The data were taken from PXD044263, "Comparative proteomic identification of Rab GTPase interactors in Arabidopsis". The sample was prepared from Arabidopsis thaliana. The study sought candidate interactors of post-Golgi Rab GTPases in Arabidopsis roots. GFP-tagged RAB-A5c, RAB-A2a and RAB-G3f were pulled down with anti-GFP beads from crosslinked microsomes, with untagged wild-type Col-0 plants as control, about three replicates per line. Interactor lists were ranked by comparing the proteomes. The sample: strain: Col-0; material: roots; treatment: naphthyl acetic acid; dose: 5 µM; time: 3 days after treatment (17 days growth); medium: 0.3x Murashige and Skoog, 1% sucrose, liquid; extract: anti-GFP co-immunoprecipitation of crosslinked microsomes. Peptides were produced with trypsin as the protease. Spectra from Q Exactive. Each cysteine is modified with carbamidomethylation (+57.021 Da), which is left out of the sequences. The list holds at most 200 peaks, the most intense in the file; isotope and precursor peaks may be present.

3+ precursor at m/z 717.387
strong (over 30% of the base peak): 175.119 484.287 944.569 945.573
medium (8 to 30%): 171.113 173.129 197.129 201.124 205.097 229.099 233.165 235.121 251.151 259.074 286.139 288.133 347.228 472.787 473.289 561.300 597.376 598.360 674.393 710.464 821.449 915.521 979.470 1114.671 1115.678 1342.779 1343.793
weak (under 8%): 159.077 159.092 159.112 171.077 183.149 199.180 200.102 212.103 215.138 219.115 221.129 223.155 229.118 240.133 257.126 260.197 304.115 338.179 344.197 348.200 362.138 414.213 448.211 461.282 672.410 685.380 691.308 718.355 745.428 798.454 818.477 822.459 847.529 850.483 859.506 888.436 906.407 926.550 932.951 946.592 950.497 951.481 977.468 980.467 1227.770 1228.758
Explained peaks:
159.077	b2
257.126	internal GAQ
260.197	y2
286.139	internal DLG
288.133	b3-H2O
347.228	y3
362.138	internal M(ox)VD
472.787	y8^2+
473.289	y8^2+ 13C
484.287	y4
597.376	y5
685.380	internal PHIIHS
710.464	y6
847.529	y7
926.550	y8-H2O
944.569	y8
945.573	y8 13C
1114.671	y10
1115.678	y10 13C
1227.770	y11
1342.779	y12
1343.793	y12 13C
Interpretation: GTFGAQM(ox)VDLGLPHIIHSLK (prob. 99%)
Formula: C97H156N26O27S | Theoretical neutral mass: 2149.1354 Da | Cleavages seen: 11 of 19 | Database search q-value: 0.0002 | Neutral mass: 2149.139 Da | Residues the ladder does not order: G1-T2, F3-V8, G11-L12, L19-K20